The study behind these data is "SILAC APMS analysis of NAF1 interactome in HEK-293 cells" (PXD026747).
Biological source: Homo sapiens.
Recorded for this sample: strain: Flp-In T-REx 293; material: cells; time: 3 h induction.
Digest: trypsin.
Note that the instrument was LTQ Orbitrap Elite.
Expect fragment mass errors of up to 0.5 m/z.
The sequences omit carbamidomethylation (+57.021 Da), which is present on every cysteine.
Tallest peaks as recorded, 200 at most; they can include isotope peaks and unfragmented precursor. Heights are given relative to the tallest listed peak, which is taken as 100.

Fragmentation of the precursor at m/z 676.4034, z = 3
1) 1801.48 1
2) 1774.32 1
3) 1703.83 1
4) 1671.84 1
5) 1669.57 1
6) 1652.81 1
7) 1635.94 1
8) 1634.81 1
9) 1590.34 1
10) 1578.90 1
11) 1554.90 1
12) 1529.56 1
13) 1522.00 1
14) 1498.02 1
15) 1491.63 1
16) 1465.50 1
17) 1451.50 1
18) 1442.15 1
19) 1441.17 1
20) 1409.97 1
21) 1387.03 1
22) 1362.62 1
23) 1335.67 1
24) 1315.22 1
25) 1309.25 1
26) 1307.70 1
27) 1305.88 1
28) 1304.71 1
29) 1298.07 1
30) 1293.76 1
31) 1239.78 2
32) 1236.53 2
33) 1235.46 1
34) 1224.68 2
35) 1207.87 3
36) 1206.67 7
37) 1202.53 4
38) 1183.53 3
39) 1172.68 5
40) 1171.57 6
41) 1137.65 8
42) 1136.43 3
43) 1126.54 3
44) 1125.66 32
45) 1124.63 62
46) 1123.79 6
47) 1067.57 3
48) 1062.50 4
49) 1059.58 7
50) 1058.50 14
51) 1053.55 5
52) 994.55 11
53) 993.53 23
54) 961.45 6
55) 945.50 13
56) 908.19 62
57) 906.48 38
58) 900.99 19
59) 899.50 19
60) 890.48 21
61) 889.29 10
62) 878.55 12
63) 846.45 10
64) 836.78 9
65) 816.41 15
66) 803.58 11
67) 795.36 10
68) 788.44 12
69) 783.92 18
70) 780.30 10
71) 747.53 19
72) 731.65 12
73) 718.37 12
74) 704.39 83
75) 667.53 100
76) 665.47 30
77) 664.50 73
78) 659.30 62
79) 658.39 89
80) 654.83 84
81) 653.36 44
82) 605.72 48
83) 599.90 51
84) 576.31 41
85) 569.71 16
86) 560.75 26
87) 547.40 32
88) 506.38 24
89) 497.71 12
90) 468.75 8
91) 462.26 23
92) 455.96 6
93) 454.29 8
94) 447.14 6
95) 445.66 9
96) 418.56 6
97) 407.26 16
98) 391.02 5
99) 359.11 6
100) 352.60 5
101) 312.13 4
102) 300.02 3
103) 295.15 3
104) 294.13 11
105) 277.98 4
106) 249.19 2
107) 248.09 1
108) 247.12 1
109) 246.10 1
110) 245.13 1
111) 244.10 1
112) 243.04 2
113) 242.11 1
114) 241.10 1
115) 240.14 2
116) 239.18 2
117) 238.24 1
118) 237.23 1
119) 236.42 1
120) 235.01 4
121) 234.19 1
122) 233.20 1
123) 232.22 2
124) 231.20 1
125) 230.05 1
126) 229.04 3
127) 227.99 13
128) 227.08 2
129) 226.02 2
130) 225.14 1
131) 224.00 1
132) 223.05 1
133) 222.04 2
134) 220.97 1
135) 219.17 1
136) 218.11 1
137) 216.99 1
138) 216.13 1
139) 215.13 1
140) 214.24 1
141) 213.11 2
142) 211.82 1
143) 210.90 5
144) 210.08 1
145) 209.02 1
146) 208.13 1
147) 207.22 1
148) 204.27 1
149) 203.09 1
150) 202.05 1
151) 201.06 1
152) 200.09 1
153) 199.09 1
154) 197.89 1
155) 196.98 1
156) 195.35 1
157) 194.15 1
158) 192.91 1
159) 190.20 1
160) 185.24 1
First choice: VLPQLISTITASVQNPALR(+6) (secure, 99%)
PTMs: a heavy SILAC label on R19 | Monoisotopic mass: 2026.1882 Da | Error: +0.1 ppm | Explained intensity: 32% | Bond coverage: 11 of 18 | Organism: Homo sapiens | Neutral mass: 2026.188 Da | Residues the ladder does not order: V1-L2, P3-Q4, S7-I9, P16-A17, L18-R19
Fragment assignments:
| m/z | ion |
|---|---|
| 213.11 | b2 |
| 294.13 | y2 |
| 352.60 | y6(2+) |
| 445.66 | y8(2+) |
| 462.26 | y4 |
| 569.71 | b11(2+) |
| 576.31 | y5 |
| 653.36 | b13-H2O(2+) |
| 664.50 | b6 |
| 665.47 | b6 isotope |
| 704.39 | y6 |
| 783.92 | b15(2+) |
| 795.36 | y15(2+) |
| 803.58 | y7 |
| 890.48 | y8 |
| 899.50 | y17-NH3(2+) or y17-H2O(2+) |
| 908.19 | y17(2+) |
| 961.45 | y9 |
| 1062.50 | y10 |
| 1137.65 | b11 |
| 1206.67 | b12-H2O |